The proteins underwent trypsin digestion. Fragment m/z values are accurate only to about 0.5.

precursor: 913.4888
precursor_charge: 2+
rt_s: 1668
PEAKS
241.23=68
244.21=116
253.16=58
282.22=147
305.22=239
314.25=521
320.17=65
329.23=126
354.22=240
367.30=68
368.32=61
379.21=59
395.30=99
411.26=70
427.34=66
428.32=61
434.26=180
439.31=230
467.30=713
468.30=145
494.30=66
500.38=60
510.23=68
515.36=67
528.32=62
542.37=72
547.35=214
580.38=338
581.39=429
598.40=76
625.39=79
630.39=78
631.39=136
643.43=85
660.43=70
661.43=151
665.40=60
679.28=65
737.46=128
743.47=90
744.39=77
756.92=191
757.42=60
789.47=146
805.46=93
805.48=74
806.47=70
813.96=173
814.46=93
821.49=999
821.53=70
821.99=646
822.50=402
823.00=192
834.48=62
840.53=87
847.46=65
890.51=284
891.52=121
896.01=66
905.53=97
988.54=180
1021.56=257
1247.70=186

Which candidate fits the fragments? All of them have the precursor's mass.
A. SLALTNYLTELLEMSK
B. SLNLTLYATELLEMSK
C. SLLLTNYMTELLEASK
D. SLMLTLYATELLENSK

The answer is C, SLLLTNYMTELLEASK. Number of matched b and y ions: 1 for A, 4 for B, 12 for C and 2 for D.

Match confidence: strong
Explained peaks: 314.25 b3, 890.51 y8, 1021.56 y9, 305.22 y3, 547.35 y5, 756.92 y13^2, 434.26 y4, 789.47 y7, 891.52 y8+i, 805.46 b7, 643.43 y6-NH3, 625.39 b6-NH3, 660.43 y6, 510.23 b5-H2O, 427.34 b4, 528.32 b5, 500.38 a5